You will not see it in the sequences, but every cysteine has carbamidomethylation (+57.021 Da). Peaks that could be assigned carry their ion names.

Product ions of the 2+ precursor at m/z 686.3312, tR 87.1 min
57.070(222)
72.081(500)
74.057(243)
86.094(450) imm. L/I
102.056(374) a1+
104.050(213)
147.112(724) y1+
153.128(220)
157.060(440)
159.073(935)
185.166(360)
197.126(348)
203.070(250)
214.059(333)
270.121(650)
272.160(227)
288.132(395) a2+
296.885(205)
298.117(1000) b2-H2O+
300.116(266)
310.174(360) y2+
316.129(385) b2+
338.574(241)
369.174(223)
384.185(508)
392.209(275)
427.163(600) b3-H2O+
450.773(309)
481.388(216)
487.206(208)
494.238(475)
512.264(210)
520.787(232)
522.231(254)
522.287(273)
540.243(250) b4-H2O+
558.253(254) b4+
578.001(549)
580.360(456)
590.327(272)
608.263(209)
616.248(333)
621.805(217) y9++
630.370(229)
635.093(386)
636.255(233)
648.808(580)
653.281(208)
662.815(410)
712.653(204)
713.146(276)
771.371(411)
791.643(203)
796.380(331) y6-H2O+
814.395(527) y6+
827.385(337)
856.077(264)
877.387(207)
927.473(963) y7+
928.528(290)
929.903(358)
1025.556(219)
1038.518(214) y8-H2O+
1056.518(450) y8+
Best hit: EWEIEDLFYK
Confidence: high, 99%
Lower-ranked matches: none found
Calculated mass: 1370.6394 Da | Intensity explained: 33% | Precursor neutral mass: 1370.648 Da | Order not shown by the fragments: E5-F8

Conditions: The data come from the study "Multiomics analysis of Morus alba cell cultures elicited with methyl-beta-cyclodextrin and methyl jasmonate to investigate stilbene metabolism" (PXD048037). The specimen is from Morus alba. Sample details: material: suspension culture cells; extract: total protein, phenol extraction, tryptic digest. Peptides were produced with trypsin as the protease. Instrument and fragmentation method: 6550 iFunnel Q-TOF LC/MS, CID.